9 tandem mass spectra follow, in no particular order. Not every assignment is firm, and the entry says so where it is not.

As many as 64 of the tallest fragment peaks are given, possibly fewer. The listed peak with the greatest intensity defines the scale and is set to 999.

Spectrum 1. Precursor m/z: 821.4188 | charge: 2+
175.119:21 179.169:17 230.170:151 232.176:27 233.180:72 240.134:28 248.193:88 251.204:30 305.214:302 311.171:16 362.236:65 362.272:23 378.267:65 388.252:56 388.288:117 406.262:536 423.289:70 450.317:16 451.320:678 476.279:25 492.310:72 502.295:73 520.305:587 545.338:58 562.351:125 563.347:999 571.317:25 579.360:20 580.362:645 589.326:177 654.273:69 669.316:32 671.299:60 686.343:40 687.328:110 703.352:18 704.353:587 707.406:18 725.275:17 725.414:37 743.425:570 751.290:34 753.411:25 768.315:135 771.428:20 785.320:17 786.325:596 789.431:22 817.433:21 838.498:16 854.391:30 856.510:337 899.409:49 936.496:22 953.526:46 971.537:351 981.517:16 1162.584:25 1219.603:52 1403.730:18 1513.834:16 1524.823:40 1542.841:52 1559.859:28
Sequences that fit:
- [+304.2071]-TNC[+47.9847]DLYEK[+304.2071], possible
Fragment annotation: 305.214 -> cleaved tag; 378.267 -> a1; 406.262 -> b1; 451.320 -> y1; 492.310 -> a2; 502.295 -> b2-H2O; 520.305 -> b2; 562.351 -> y2-H2O; 580.362 -> y2; 654.273 -> b3-NH3; 671.299 -> b3; 725.414 -> y3-H2O; 743.425 -> y3; 768.315 -> b4-H2O; 786.325 -> b4; 838.498 -> y4-H2O; 856.510 -> y4; 899.409 -> b5; 953.526 -> y5-H2O; 971.537 -> y5

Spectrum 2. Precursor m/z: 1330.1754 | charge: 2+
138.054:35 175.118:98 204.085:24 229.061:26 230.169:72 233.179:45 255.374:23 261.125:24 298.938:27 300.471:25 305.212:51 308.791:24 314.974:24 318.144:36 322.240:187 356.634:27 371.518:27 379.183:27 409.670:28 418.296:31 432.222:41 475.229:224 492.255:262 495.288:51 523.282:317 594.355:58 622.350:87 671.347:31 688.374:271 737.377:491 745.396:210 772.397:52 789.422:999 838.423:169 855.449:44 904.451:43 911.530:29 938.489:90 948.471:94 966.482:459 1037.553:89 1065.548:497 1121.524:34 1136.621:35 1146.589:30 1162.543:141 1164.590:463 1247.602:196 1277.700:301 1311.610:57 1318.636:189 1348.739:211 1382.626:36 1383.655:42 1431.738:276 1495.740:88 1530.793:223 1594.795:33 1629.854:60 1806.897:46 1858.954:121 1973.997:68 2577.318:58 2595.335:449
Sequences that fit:
- [TMTpro]-W[Dioxidation]VDTQVVLAM[Oxidation]PYDTPVPGYR, likely
- [TMTpro]-W[Dioxidation]VDTQVVLAMP[Oxidation]YDTPVPGYR, unlikely
Too few site-determining ions to place the modification firmly.
Fragment annotation, taking the likeliest candidate: 175.118 -> y1; 261.125 -> internal PY; 305.212 -> cleaved tag; 318.144 -> internal PGY; 475.229 -> y4-NH3; 492.255 -> y4; 495.288 -> a1; 523.282 -> b1; 594.355 -> a2; 622.350 -> b2; 671.347 -> y6-NH3; 688.374 -> y6; 737.377 -> b3; 772.397 -> y7-NH3; 789.422 -> y7; 838.423 -> b4; 904.451 -> y8; 938.489 -> a5; 948.471 -> b5-H2O; 966.482 -> b5; 1037.553 -> a6; 1065.548 -> b6; 1247.602 -> y11-CH4SO; 1277.700 -> b8; 1311.610 -> y11; 1318.636 -> y12-CH4SO; 1348.739 -> b9; 1382.626 -> y12; 1530.793 -> y14-CH4SO; 1594.795 -> y14; 1629.854 -> y15-CH4SO; 1858.954 -> y17-CH4SO; 1973.997 -> y18-CH4SO

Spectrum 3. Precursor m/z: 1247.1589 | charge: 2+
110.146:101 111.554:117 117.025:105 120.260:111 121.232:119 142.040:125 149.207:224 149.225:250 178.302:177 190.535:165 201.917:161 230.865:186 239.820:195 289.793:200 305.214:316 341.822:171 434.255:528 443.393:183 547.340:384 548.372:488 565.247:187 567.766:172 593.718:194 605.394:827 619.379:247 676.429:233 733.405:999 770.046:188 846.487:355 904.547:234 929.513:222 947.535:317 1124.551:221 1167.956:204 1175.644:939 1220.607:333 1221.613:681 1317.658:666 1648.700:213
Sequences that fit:
- [+304.2071]-ELADITLDPPPNC[+45.9877]SAGPK[+304.2071] with an M+1 precursor, probable
Fragment annotation: 305.214 -> cleaved tag; 434.255 -> b1; 547.340 -> b2; 548.372 -> y2; 605.394 -> y3; 676.429 -> y4; 733.405 -> b4; 846.487 -> b5; 947.535 -> b6; 1175.644 -> b8; 1220.607 -> y9; 1221.613 -> y9 iso1; 1317.658 -> y10

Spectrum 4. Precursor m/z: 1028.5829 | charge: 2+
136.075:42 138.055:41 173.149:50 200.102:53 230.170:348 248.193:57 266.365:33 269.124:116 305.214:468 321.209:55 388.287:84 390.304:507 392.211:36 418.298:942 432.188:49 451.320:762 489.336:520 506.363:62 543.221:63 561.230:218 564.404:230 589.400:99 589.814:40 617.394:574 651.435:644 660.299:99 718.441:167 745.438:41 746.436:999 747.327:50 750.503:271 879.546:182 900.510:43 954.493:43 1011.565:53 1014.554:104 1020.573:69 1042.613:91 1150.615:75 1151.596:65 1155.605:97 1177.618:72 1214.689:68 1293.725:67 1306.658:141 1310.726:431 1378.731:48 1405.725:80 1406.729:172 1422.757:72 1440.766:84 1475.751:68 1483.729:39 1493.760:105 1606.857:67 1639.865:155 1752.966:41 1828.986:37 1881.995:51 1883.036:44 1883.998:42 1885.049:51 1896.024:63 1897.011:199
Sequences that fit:
- [TMTpro]-IAQEPGNYEVSIK[TMTpro], confident
Fragment annotation: 136.075 -> imm Y; 200.102 -> internal AQ; 269.124 -> internal PGN; 305.214 -> cleaved tag; 390.304 -> a1; 418.298 -> b1; 432.188 -> internal PGNY; 451.320 -> y1; 489.336 -> b2; 561.230 -> internal PGNYE; 564.404 -> y2; 589.400 -> a3; 617.394 -> b3; 651.435 -> y3; 660.299 -> internal PGNYEV; 718.441 -> a4; 746.436 -> b4; 750.503 -> y4; 879.546 -> y5; 900.510 -> b6; 1014.554 -> b7; 1042.613 -> y6; 1177.618 -> b8; 1306.658 -> b9; 1310.726 -> y9; 1405.725 -> b10

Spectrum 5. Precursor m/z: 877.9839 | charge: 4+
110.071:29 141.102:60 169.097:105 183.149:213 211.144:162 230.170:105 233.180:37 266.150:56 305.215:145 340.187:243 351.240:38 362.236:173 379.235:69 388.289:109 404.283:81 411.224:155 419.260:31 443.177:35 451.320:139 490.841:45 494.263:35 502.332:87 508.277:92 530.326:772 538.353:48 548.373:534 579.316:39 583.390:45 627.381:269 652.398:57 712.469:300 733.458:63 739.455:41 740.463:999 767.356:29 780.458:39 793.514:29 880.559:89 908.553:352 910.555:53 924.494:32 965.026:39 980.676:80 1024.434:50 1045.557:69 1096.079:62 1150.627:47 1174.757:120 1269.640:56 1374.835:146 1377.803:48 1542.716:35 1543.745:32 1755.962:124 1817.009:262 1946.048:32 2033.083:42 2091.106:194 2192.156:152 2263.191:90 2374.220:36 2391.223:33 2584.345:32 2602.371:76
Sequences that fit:
- [TMTpro]-GPAPIPAPLEATGSEPTEDAEGHK[TMTpro]PK[TMTpro], confident
Fragment annotation: 110.071 -> imm H; 141.102 -> internal PA-CO; 169.097 -> internal PA; 183.149 -> internal PI-CO; 211.144 -> internal PI; 266.150 -> internal PAP; 305.215 -> cleaved tag; 340.187 -> internal PLE; 362.236 -> b1; 379.235 -> internal PAPI; 411.224 -> internal APLE; 443.177 -> internal PTED; 451.320 -> y1; 490.841 -> y3++; 502.332 -> a3; 508.277 -> internal PAPLE; 530.326 -> b3; 548.373 -> y2; 579.316 -> internal PAPLEA; 627.381 -> b4; 652.398 -> y6++; 712.469 -> a5; 740.463 -> b5; 880.559 -> a7; 908.553 -> b7; 980.676 -> y3; 1045.557 -> y14++; 1096.079 -> y15++; 1174.757 -> y5; 1374.835 -> y7; 1817.009 -> y11; 1946.048 -> y12; 2033.083 -> y13; 2391.223 -> y17; 2584.345 -> y19-NH3

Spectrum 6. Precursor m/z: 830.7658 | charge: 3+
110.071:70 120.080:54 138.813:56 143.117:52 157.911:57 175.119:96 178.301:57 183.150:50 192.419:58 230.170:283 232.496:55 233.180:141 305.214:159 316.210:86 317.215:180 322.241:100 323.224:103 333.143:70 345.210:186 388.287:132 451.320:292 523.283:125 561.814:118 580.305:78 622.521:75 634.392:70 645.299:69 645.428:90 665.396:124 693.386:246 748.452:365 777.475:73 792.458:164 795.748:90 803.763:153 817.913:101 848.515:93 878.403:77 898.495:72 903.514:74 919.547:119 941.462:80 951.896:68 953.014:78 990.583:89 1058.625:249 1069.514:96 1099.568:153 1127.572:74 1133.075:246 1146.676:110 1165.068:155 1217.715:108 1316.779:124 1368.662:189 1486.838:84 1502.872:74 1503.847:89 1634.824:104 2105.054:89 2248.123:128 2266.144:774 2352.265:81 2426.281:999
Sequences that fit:
- [+304.2071]-W[+31.9898]GLVC[+45.9877]AGLADM[+15.9949]ARPAEK[+304.2071], possible
Fragment annotation: 305.214 -> cleaved tag; 451.320 -> y1; 523.283 -> b1; 561.814 -> y7++; 580.305 -> b2; 665.396 -> a3; 693.386 -> b3; 748.452 -> y4; 792.458 -> b4; 941.462 -> b5; 1058.625 -> y7-CH4SO; 1069.514 -> b7; 1368.662 -> b10; 1634.824 -> y13-CH4SO

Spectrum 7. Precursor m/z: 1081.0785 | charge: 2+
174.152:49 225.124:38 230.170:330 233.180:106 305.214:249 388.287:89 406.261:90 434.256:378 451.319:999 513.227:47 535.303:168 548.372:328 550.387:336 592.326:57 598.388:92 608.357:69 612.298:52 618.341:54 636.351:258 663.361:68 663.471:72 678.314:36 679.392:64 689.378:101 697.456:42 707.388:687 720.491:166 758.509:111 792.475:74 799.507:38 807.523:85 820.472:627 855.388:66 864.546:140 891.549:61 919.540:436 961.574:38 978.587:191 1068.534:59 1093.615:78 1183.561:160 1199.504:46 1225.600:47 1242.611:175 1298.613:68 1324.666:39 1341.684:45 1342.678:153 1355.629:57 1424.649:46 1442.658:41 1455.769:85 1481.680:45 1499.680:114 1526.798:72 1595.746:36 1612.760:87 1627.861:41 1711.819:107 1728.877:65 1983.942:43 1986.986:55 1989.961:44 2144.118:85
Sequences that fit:
- [+304.2071]-ETTALVC[+45.9877]DNGSGLVK[+304.2071], probable
Fragment annotation: 305.214 -> cleaved tag; 406.261 -> a1; 434.256 -> b1; 451.319 -> y1; 535.303 -> b2; 550.387 -> y2; 608.357 -> a3; 618.341 -> b3-H2O; 636.351 -> b3; 663.471 -> y3; 679.392 -> a4; 689.378 -> b4-H2O; 707.388 -> b4; 720.491 -> y4; 792.475 -> a5; 807.523 -> y5; 820.472 -> b5; 864.546 -> y6; 891.549 -> a6; 919.540 -> b6; 978.587 -> y7; 1068.534 -> b7; 1093.615 -> y8; 1183.561 -> b8; 1242.611 -> y9; 1341.684 -> y10

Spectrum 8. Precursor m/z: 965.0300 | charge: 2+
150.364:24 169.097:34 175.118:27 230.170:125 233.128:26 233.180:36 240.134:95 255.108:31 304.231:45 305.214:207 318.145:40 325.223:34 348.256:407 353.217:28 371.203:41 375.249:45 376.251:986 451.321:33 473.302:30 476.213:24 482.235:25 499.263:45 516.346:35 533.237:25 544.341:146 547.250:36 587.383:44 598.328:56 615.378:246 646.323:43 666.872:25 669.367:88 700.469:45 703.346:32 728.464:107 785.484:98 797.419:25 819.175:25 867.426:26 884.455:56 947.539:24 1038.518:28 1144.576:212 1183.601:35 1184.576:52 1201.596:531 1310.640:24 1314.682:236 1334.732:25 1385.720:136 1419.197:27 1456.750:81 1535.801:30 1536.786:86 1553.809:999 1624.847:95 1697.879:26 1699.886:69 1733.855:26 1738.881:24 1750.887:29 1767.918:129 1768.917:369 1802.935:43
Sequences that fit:
- [TMTpro]-APAAIGPYSQAVQVD[Dehydrated]R, probable
Fragment annotation: 169.097 -> internal PA; 175.118 -> y1; 240.134 -> internal PAA; 255.108 -> y2-NH3; 305.214 -> cleaved tag; 318.145 -> internal GPY; 348.256 -> a1; 353.217 -> internal PAAI; 371.203 -> y3; 376.251 -> b1; 473.302 -> b2; 476.213 -> internal PYSQ; 482.235 -> y4-NH3; 499.263 -> y4; 516.346 -> a3; 544.341 -> b3; 547.250 -> internal PYSQA; 587.383 -> a4; 598.328 -> y5; 615.378 -> b4; 646.323 -> internal PYSQAV; 669.367 -> y6; 700.469 -> a5; 728.464 -> b5; 785.484 -> b6; 797.419 -> y7; 867.426 -> y8-NH3; 884.455 -> y8; 1144.576 -> y10; 1184.576 -> y11-NH3; 1201.596 -> y11; 1314.682 -> y12; 1385.720 -> y13; 1456.750 -> y14; 1535.801 -> y15-H2O; 1536.786 -> y15-NH3; 1553.809 -> y15

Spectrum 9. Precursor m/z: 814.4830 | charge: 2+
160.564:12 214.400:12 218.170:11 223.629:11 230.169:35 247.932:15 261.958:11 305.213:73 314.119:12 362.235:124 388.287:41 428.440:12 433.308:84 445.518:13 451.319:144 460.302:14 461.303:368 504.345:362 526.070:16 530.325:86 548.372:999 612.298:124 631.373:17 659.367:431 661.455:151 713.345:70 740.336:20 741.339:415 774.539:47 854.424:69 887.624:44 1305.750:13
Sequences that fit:
- [+304.2071]-GVC[+47.9847]ELLIPK[+304.2071], possible
Fragment annotation: 305.213 -> cleaved tag; 362.235 -> b1; 433.308 -> a2; 451.319 -> y1; 461.303 -> b2; 548.372 -> y2; 612.298 -> b3; 661.455 -> y3; 713.345 -> a4; 741.339 -> b4; 774.539 -> y4; 854.424 -> b5; 887.624 -> y5

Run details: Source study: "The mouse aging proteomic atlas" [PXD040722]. Biological source: Mus musculus. Tissue pulverised in liquid nitrogen; whole-tissue lysate in Laemmli buffer or low-soluble fraction after SDS/water washes; S-Trap trypsin digestion, TMT16plex labelling, high-pH RP fractionation; nano-LC C18 on Orbitrap Fusion Lumos, positive DDA. Enzyme used for proteolysis: trypsin. Spectrometer: Orbitrap Fusion Lumos.